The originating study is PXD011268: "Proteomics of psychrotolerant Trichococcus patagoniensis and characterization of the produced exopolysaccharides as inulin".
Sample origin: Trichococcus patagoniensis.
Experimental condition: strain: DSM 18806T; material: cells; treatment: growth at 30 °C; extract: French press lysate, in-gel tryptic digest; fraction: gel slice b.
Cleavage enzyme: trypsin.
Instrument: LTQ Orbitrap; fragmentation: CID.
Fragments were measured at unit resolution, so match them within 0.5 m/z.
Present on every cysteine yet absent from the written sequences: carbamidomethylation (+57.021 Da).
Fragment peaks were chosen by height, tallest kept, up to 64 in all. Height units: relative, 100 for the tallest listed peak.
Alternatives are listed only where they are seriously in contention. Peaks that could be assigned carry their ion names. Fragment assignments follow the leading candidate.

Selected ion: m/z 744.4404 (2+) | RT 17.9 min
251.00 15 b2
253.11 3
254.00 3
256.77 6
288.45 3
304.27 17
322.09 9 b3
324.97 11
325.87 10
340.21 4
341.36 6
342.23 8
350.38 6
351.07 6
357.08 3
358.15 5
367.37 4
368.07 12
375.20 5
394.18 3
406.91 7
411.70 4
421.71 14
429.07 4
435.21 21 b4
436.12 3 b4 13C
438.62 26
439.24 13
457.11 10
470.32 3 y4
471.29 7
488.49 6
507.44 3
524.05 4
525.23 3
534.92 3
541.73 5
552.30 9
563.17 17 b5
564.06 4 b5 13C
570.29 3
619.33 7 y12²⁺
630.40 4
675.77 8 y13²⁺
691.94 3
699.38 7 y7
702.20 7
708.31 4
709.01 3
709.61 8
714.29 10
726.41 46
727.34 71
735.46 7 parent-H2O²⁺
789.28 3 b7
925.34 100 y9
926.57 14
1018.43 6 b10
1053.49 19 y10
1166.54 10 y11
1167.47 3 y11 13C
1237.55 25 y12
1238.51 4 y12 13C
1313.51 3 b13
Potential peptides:
1. HIALKPEGTAPVVR | 0.99
Mods: none
Elemental formula: C67H114N20O18
Explained intensity: 40%
From protein: Histidine--tRNA ligase (hisS, A0A2T5IKC9)
Protein positions: 74-87
Stretches of unproven order: P6-E7, G8-A10, P11-V13